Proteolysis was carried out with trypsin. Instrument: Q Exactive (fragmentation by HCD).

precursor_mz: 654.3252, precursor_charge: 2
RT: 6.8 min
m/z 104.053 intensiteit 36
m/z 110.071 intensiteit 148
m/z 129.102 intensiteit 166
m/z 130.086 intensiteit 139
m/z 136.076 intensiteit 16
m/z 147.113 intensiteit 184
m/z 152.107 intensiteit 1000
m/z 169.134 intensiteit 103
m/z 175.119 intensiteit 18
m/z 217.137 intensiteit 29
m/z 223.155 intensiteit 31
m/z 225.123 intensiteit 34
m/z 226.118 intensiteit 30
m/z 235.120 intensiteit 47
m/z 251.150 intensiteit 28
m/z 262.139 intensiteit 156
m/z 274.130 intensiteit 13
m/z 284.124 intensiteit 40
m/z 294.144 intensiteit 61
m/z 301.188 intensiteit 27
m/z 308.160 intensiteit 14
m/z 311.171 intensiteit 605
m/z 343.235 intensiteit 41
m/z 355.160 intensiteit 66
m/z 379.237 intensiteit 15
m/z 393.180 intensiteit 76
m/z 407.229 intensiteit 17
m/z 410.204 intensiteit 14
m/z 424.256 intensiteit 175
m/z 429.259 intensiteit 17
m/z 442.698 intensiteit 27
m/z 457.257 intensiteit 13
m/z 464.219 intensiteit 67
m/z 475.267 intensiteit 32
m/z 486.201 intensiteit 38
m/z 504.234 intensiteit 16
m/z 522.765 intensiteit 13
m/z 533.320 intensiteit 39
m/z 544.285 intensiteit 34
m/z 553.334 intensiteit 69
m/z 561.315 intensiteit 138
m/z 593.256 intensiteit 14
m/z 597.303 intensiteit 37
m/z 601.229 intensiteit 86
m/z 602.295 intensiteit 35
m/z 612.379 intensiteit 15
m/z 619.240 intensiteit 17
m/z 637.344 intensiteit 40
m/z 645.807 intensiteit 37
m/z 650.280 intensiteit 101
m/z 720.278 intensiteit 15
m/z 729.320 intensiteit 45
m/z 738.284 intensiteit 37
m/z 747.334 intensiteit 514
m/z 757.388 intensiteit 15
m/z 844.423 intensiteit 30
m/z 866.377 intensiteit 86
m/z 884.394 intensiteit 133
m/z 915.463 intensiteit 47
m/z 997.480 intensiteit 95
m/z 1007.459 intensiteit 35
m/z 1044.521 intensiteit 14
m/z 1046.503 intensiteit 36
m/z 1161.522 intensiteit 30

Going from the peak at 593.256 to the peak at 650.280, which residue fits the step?
Here the gap is 57.024, a match for glycine (G) with its residue mass of 57.021.

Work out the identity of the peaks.
ion	m/z
y1 +K	147.113
y2 +D	262.139
y3 +M	393.180
y4 +A	464.219
y5 +E	593.256
y6 +G	650.280
y7 +P	747.334
y8 +H	884.394
y8^2	442.698
y9 +I	997.480
y10^2 +K(cr)	597.303
b2 +NK(cr)	311.171
b3 +I	424.256
b4 +H	561.315
b7 +PGE	844.423
b8 +A	915.463
b9 +M	1046.503
b10 +D	1161.522
y1-H2O	129.102
y1-NH3	130.086
y7-H2O	729.320
y8-H2O	866.377
b2-NH3	294.144
b3-NH3	407.229
b4-NH3	544.285
a4	533.320
p-NH3^2	645.807
int. IH-CO	223.155
int. HP	235.120
int. IH	251.150
int. PGE	284.124
int. PGEA	355.160
int. PGEAM	486.201
int. PGEAMD	601.229
imm M	104.053
imm H	110.071

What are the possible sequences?
  NK(cr)IHPGEAMDK - high

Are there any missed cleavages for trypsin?
No missed cleavages.

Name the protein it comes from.
Glutamine synthetase (glnA, P0A9C7), residues 385 to 395.